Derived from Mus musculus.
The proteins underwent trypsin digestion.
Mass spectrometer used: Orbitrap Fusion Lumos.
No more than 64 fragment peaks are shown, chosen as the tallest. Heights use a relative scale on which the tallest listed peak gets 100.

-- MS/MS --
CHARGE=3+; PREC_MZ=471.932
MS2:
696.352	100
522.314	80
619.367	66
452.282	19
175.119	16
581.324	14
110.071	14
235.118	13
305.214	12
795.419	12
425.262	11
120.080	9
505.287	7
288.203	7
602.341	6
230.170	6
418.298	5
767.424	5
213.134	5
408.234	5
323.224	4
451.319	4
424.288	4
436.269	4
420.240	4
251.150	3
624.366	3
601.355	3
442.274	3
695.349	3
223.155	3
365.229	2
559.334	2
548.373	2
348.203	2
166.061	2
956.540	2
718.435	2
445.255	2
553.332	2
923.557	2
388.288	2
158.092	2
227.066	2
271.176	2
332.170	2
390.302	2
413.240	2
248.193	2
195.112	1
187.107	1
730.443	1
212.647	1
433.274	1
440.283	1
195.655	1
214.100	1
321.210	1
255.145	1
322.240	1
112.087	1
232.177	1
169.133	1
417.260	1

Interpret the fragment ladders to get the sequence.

The precursor appears at m/z 471.932 with charge 3+; its neutral mass is 1412.774 Da.

y ladder from the C-terminus, baseline water + proton = 19.018:
y1 175.119: +156.101 = R
y2 288.203: +113.084 = L/I
y3 425.262: +137.059 = H
y4 522.314: +97.052 = P
y5 619.367: +97.053 = P
y6 718.435: +99.068 = V
From the final y ion to the full peptide (MH+): 695.35 = residues not identified by this step

Starting from a proton (1.007), the b series reads from the N-terminus:
b1 452.282: +451.275 = F with the terminal +304.21
b2 581.324: +129.042 = E
b3 696.352: +115.028 = D
b4 795.419: +99.067 = V

Assigned peptide (+304.21)-FEDVPPHIR, theoretical mass 1412.774 Da. These steps cannot tell L from I.

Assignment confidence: near certain
Fragment ions: 110.07 = Imm-H; 112.09 = Imm-R-17; 120.08 = Imm-F; 158.09 = y(1)-17; 175.12 = y(1); 195.11 = internal PP; 213.13 = y(3)(2+); 223.16 = internal HI-28; 235.12 = internal PH; 251.15 = internal HI; 271.18 = y(2)-17; 288.20 = y(2); 305.21 = tag ion; 332.17 = internal PPH; 348.20 = internal PHI; 408.23 = y(3)-17; 424.29 = a(1); 425.26 = y(3); 445.26 = internal PPHI; 452.28 = b(1); 505.29 = y(4)-17; 522.31 = y(4); 553.33 = a(2); 581.32 = b(2); 602.34 = y(5)-17; 619.37 = y(5); 696.35 = b(3); 718.44 = y(6); 767.42 = a(4); 795.42 = b(4)